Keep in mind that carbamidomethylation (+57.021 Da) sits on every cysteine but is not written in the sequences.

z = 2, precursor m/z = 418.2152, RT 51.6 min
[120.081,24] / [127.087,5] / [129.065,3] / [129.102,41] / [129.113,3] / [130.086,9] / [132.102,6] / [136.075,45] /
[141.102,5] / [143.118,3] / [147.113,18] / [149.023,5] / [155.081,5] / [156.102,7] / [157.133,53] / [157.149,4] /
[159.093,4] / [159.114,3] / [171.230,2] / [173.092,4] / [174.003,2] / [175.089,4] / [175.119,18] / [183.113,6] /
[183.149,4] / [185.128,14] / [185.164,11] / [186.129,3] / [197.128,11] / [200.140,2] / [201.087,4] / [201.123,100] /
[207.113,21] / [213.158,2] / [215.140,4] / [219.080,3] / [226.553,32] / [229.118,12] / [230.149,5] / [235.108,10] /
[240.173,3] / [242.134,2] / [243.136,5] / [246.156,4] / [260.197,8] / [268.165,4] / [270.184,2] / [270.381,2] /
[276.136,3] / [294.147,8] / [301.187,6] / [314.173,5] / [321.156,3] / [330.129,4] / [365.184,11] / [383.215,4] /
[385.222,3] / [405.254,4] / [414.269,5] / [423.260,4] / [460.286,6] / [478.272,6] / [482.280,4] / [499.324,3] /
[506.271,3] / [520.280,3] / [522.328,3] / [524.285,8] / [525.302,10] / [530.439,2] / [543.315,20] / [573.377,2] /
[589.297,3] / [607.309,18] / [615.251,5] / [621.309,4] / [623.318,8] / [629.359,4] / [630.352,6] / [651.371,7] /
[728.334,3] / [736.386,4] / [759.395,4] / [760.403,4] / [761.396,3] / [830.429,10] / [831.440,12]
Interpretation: DIELAM(+15.99)K
Confidence in the match: very strong
Molecular formula: C35H62N8O13S
Share of listed intensity explained: 35%
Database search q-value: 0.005
Measured neutral mass: 834.416 Da
Ions assigned: 201.12 (a2); 129.10 (y1-H2O); 543.32 (y5-CH4SO); 607.31 (y5); 147.11 (y1); 229.12 (b2); 365.18 (y3); 130.09 (y1-NH3); 294.15 (y2); 478.27 (y4); 301.19 (y3-CH4SO); 414.27 (y4-CH4SO); 230.15 (y2-CH4SO); 314.17 (ELA internal); 589.30 (y5-H2O); 276.14 (y2-H2O)

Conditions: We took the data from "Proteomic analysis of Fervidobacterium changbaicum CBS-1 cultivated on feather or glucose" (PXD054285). The sample was obtained from Fervidobacterium changbaicum. Experimental condition: strain: CBS-1; genome: CP026721. The peptides come from proteins digested with trypsin. The mass spectrometer used for acquisition was Orbitrap Exploris 480.